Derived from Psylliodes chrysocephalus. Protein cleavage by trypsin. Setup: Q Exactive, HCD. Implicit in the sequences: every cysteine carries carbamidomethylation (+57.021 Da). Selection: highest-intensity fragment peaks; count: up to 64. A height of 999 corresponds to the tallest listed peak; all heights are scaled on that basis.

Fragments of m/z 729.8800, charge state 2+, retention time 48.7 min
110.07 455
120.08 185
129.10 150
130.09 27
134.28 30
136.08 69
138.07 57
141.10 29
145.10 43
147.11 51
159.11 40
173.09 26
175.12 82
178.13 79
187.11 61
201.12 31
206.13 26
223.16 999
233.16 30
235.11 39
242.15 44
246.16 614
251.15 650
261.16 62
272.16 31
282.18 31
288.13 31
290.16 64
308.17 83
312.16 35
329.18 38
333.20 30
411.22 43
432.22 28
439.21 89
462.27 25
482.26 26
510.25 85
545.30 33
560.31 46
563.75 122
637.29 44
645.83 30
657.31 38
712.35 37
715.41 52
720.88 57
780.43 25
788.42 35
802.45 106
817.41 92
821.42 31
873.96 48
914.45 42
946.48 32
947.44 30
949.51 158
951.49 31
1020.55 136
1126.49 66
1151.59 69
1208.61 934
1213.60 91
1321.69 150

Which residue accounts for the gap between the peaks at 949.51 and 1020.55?
gap=71.04; residue=alanine (A); residue mass=71.04

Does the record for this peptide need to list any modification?
None.

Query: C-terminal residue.
R, arginine.

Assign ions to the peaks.
175.12: y1 +R; 246.16: y2 +A; 432.22: y4 +AD; 545.30: y5 +I; 715.41: y7 +GL; 802.45: y8 +S; 949.51: y9 +F; 1020.55: y10 +A; 1151.59: y11 +M; 1208.61: y12 +G; 1321.69: y13 +I; 251.15: b2 +HI; 308.17: b3 +G; 439.21: b4 +M; 510.25: b5 +A; 657.31: b6 +F; 1213.60: b12; 290.16: b3-H2O; 223.16: a2; 482.26: a5; 720.88: precursor-H2O^2; 235.11: int. FS; 110.07: imm H; 120.08: imm F

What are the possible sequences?
* HIGMAFSGLIADAR (0.99)

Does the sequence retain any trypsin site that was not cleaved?
It has none.

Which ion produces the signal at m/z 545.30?
m/z 545.30 = y5; the last 5 residues (IADAR), charge 1+.

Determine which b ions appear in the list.
b2, b3, b4, b5, b6 and b12.